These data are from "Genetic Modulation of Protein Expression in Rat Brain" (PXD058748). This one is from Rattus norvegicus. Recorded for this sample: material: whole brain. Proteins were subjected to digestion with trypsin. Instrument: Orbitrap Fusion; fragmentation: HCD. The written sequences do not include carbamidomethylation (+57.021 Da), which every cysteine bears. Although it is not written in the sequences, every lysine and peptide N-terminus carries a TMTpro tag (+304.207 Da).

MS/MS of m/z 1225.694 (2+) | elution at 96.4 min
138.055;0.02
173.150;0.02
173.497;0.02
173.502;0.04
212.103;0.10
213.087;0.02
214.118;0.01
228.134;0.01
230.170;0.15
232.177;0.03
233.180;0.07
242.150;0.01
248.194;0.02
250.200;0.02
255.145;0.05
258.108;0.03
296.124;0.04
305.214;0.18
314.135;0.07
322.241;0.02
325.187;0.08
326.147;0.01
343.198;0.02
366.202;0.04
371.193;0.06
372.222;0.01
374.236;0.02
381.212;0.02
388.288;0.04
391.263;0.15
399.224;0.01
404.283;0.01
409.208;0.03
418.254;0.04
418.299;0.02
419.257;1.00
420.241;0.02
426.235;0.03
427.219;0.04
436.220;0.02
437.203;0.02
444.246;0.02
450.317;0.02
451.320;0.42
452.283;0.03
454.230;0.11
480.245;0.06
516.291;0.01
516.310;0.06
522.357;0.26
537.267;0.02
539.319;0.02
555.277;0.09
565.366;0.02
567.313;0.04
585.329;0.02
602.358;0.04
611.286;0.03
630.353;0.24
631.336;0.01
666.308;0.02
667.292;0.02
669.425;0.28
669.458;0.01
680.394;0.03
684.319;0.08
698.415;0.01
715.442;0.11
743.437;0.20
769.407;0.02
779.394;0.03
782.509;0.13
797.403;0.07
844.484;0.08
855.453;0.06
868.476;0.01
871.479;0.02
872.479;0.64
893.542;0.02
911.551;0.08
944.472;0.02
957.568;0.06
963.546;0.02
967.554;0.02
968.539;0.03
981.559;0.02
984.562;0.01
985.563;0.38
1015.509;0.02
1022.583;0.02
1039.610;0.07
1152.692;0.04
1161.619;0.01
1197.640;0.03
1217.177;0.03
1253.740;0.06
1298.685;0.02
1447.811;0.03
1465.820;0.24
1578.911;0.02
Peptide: NPNLEIPDTLQELFAK
Confidence in the match: 99%
Molecular formula: C99[13C]14H182N22[15N]4O33
Matched intensity: 80%
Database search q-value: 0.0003
Precursor neutral mass: 2449.373 Da
Residues whose order the peaks leave open: P7-D8
Fragment matches: 451.320 = y(1) | 522.357 = y(2) | 669.425 = y(3) | 782.509 = y(4) | 911.551 = y(5) | 1039.610 = y(6) | 1152.692 = y(7) | 1253.740 = y(8) | 1465.820 = y(10) | 1578.911 = y(11) | 419.257 = b(1) | 516.310 = b(2) | 630.353 = b(3) | 743.437 = b(4) | 872.479 = b(5) | 985.563 = b(6) | 1197.640 = b(8) | 1298.685 = b(9) | 893.542 = y(5)-H2O | 1022.583 = y(6)-NH3 | 1447.811 = y(10)-H2O | 855.453 = b(5)-NH3 | 967.554 = b(6)-H2O | 968.539 = b(6)-NH3 | 391.263 = a(1) | 602.358 = a(3) | 715.442 = a(4) | 844.484 = a(5) | 957.568 = a(6) | 1217.177 = precursor-NH3++ | 212.103 = internal PN | 213.087 = internal PD | 228.134 = internal NL | 242.150 = internal LQ | 258.108 = internal QE | 296.124 = internal PDT-H2O | 314.135 = internal PDT | 325.187 = internal PNL | 343.198 = internal TLQ | 371.193 = internal LQE | 427.219 = internal IPDT | 454.230 = internal PNLE | 555.277 = internal PDTLQ | 567.313 = internal PNLEI | 684.319 = internal PDTLQE | 305.214 = cleaved tag